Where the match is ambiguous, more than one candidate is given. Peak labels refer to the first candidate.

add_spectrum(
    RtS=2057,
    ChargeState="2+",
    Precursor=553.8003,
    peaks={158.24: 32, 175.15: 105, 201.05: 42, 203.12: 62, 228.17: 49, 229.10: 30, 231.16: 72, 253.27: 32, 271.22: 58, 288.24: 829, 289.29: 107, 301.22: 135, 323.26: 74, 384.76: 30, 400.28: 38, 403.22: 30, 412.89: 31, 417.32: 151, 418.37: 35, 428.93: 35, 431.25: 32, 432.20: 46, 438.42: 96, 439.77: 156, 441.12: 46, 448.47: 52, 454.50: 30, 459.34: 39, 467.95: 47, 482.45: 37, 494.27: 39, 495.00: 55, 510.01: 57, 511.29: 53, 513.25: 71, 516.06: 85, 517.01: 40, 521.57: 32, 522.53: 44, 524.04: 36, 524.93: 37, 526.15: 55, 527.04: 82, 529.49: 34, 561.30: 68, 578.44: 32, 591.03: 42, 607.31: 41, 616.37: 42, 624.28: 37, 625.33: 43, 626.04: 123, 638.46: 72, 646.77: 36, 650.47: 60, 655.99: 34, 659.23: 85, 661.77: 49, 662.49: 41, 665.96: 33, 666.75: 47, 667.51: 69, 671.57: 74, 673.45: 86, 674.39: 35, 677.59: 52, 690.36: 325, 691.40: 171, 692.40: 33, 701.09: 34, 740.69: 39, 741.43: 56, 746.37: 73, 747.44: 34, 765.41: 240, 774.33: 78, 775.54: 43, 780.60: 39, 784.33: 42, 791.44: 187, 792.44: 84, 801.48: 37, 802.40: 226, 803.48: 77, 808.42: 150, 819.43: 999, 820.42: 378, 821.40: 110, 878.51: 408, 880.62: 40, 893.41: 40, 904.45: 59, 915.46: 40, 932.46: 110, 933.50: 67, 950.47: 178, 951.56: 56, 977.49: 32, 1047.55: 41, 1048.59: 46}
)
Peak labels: y1 (175.15), y2 (288.24), y3 (417.32), y6 (746.37), y7 (893.41), y8 (950.47), b5 (561.30), b6 (690.36), b7 (819.43), b8 (932.46), y2-NH3 (271.22), y3-NH3 (400.28), y7-H2O++ (438.42), b4-NH3 (431.25), b7-H2O (801.48), b7-NH3 (802.40), b8-NH3 (915.46), a7 (791.44), y3 isotope (418.37), b6 isotope (691.40), y6 isotope (747.44), b7-NH3 isotope (803.48), b7 isotope (820.42), y8 isotope (951.56)
Best match: RGFSLEELR, moderate, 75%; RLYQEEIR, very weak, 20%
The fragments do not clearly separate these candidates.
Precursor neutral mass: 1105.586 Da

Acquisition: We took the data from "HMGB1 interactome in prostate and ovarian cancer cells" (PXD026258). Organism of origin: Homo sapiens. Affinity purification-mass spectrometry was used to map the HMGB1 interactome in prostate (PC-3) and ovarian (SKOV-3) cancer cell lines, from whole cell lysates and from nuclear and cytoplasmic extracts, each with an isotype IgG control. A THOC5 immunoprecipitation from PC-3 cells tested the link between the THOC and septin complexes. Conditions of this sample: material: cancer cells. Proteins were digested with trypsin. MS/MS on LTQ Orbitrap Velos, fragmentation by CID. Fragment m/z values are accurate only to about 0.5.